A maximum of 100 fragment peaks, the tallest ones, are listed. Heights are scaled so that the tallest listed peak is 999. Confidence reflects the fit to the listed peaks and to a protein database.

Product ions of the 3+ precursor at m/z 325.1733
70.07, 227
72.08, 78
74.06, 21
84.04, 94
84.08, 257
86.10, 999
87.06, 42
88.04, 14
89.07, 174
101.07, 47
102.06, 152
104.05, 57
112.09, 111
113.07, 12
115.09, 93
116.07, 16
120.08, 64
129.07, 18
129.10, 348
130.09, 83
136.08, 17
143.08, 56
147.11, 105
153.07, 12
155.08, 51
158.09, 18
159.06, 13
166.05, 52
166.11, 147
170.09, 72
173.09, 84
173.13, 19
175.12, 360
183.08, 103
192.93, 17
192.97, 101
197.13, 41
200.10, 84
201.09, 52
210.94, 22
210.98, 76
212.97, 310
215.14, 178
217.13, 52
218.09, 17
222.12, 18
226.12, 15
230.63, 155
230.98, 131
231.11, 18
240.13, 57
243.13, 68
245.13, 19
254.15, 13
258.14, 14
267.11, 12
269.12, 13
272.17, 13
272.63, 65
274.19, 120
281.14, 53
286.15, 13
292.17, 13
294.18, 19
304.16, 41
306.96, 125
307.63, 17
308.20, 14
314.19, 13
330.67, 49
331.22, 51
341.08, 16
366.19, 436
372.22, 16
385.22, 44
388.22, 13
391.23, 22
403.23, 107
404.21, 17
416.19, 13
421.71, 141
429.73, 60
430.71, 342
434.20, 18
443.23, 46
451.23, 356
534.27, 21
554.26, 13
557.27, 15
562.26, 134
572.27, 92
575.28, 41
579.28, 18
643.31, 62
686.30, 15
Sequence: LEAAEERR
Certainty: 99%
Chemical formula: C39H68N14O15
Precursor mass error: -0.8 ppm
Matched intensity: 43%
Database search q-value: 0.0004
Fragment assignments: 84.04 = Imm-E-H2O, 86.10 = Imm-L/I, 102.06 = Imm-E, 112.09 = Imm-R-NH3, 158.09 = y1-NH3, 166.11 = y2^2, 175.12 = y1, 215.14 = a2, 222.12 = y3-NH3^2, 230.63 = y3^2, 243.13 = b2, 286.15 = y4-H2O^2, 314.19 = y2-NH3, 330.67 = y5^2, 331.22 = y2, 366.19 = y6^2, 421.71 = y7-H2O^2, 430.71 = y7^2, 443.23 = y3-NH3, 572.27 = y4-NH3, 643.31 = y5-NH3

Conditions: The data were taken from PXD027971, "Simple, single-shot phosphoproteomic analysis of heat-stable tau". Species listed for the study: Macaca mulatta and Rattus norvegicus. Conditions of this sample: material: dorsolateral prefrontal cortex; time: 25.3 years of age; age group: aged; extract: heat-stable fraction, total lysate (unenriched). The digest was prepared with trypsin. Source instrument: Q Exactive.